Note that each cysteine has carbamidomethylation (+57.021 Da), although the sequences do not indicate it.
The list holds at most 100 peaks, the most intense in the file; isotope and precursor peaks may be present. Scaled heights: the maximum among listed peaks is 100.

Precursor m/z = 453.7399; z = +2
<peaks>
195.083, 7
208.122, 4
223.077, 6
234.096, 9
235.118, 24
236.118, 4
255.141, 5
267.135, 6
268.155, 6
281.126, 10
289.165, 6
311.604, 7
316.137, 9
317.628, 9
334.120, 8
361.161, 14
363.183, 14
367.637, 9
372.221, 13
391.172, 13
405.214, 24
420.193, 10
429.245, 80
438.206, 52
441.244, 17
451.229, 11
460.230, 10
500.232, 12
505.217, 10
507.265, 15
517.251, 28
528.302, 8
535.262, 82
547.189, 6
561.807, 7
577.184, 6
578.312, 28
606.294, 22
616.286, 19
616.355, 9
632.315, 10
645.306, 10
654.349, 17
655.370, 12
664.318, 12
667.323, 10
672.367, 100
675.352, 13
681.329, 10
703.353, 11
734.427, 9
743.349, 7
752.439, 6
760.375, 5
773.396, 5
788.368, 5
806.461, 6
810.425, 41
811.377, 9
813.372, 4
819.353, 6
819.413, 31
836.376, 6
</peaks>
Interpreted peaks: 235.118 (b2), 361.161 (b4-18), 372.221 (y4), 405.214 (y9^2+), 429.245 (y5), 460.230 (b5-18), 507.265 (a6), 517.251 (b6-18), 535.262 (b6), 632.315 (b7), 672.367 (y8), 675.352 (a8), 703.353 (b8), 760.375 (b9)
Peptide call: PHGSVGPAGK
Confidence: 99%
Molecular formula: C39H63N13O12; Mass error: -7.3 ppm; Bond coverage: 7 of 9; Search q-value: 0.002; From protein: Collagen alpha-2(I) chain (Col1a2, Q01149); Location: 971-980; Organism: Mus musculus; Precursor neutral mass: 905.465 Da; Cleavage: one end was not made by the enzyme

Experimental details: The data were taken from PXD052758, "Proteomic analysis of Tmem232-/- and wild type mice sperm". Sample source (organism): Mus musculus. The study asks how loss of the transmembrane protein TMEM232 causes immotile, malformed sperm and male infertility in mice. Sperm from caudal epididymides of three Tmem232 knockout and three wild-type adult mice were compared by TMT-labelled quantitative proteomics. Recorded for this sample: material: sperm from caudal epididymis; time: 8 weeks old; multiplexed genotypes: Tmem232 knockout and wild type. The proteins underwent trypsin digestion. For these measurements the instrument was timsTOF Pro. Charge deconvolution was applied to those fragments whose charge was readable.